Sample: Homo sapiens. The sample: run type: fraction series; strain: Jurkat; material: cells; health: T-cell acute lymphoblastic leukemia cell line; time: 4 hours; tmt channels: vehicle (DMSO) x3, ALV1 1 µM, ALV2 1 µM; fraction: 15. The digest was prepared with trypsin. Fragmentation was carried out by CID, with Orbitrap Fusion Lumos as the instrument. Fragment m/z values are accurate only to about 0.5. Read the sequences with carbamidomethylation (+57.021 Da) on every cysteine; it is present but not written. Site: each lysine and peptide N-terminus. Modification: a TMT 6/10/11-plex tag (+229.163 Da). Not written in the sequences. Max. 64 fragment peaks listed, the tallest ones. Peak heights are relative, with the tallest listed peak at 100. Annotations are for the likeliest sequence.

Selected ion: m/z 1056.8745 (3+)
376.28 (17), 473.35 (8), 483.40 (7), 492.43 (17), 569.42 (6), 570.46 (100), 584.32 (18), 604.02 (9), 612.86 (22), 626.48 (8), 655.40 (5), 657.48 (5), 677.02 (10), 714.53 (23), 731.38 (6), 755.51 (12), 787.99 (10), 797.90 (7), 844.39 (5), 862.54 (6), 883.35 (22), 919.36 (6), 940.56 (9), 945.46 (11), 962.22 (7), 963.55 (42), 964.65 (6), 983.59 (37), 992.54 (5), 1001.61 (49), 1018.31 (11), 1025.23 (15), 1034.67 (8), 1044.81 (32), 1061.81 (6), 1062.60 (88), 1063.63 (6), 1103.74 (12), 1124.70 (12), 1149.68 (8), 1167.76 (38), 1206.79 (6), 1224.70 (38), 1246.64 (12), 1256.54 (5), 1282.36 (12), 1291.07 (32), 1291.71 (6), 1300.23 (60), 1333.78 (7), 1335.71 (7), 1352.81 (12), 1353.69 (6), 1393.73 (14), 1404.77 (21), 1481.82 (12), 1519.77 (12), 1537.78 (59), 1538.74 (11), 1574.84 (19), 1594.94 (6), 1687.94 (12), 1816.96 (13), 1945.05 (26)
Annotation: 376.28 -> y1 | 473.35 -> y2 | 492.43 -> y8++ | 570.46 -> y3 | 584.32 -> y10++ | 612.86 -> y11++ | 657.48 -> y4 | 677.02 -> y12++ | 714.53 -> y5 | 787.99 -> b16++ | 797.90 -> y14++ | 862.54 -> b8 | 883.35 -> y16++ | 945.46 -> b9-H2O | 962.22 -> y18++ | 963.55 -> b9 | 964.65 -> b9 M+1 | 983.59 -> y8 | 992.54 -> b20-H2O++ | 1001.61 -> b20++ | 1034.67 -> a10 | 1062.60 -> b10 | 1063.63 -> b10 M+1 | 1103.74 -> y21++ | 1149.68 -> y10-H2O | 1167.76 -> y10 | 1206.79 -> y11-H2O | 1224.70 -> y11 | 1246.64 -> b12 | 1256.54 -> b26++ | 1291.07 -> b27-H2O++ | 1300.23 -> b27++ | 1333.78 -> b13 | 1335.71 -> y12-NH3 | 1352.81 -> y12 | 1353.69 -> y12 M+1 | 1404.77 -> b14 | 1481.82 -> y13 | 1574.84 -> b16 | 1594.94 -> y14 | 1687.94 -> b17 | 1816.96 -> b18 | 1945.05 -> b19
ID: AESSSGGGTVPSSAGILEQGPSPGDGSPPK
ID confidence: 99%
Precursor mass error: +0.9 ppm; Share of listed intensity explained: 77%; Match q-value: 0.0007; Protein: Rho GTPase-activating protein 17 (ARHGAP17, Q68EM7); Residues: 549-578; Protein's organism: Homo sapiens; Precursor neutral mass: 3167.602 Da; Order not fixed by the main ion series: A1-G8, P11-S12, G15-I16, P21-S22, P23-D25